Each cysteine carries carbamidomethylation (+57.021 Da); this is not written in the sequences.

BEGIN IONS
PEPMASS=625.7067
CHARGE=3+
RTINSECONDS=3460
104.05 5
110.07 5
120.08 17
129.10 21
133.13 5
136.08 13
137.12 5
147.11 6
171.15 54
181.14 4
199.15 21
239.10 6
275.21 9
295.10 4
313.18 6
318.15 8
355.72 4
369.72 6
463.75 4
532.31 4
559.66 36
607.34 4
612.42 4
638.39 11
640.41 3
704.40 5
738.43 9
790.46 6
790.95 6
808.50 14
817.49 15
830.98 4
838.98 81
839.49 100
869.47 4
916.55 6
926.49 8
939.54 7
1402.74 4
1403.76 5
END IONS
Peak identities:
104.05	immonium M
129.10	y1-H2O
136.08	immonium Y
147.11	y1
171.15	a2
199.15	b2
275.21	y2
559.66	y15+++
638.39	y5
790.46	y14++
808.50	y7
838.98	y15++
839.49	y15++ isotope
939.54	y8
Candidates:
1. VVPGNRVTIMGIYSIKK - 90%
Calculated monoisotopic mass: 1874.0812 Da
Bond coverage: 7 of 16
Protein match: DNA replication licensing factor MCM5 (MCM5, P33992)
Location: 257-273
Precursor neutral mass: 1874.098 Da

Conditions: This one is from Homo sapiens. Experimental condition: extract: whole proteome; method: triplex SILAC (light/medium/heavy), basic reversed-phase fractionation, Q Exactive; silac mix: light DMSO, medium lenalidomide 1 uM, heavy lenalidomide 10 uM; fraction: 24. Digestion: trypsin. Spectra were acquired by HCD fragmentation.